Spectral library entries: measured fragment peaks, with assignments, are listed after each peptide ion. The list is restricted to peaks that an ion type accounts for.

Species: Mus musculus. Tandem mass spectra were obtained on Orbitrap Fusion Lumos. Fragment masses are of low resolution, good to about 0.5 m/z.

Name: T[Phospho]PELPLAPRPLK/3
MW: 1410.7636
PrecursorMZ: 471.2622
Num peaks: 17
129.12 70 y1-H2O
147.08 62 y1
181.14 29 b2-H3PO4
339.20 42 y3-H2O
357.16 28 y3
397.60 28 y7^2
411.28 27 y11^3
423.15 30 b4-H3PO4
446.24 76 y8^2
502.82 27 y9^2
610.40 100 y5
611.42 37 y5+i
681.44 78 y6
682.45 38 y6+i
794.50 38 y7
891.56 80 y8
892.60 52 y8+i
Assignment confidence: very high

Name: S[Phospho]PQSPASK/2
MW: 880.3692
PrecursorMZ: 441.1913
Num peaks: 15
129.08 76 y1-H2O
147.10 39 y1
167.01 35 b2-H3PO4
234.07 42 y2
295.11 100 b3-H3PO4
305.09 26 y3
357.73 66 y7^2
391.97 44 p-H3PO4^2
402.19 52 y4
403.36 20 y4+i
471.16 27 y5-H2O
489.22 78 y5
490.19 20 y5+i
600.26 23 y6-NH3
617.20 39 y6
Assignment confidence: very high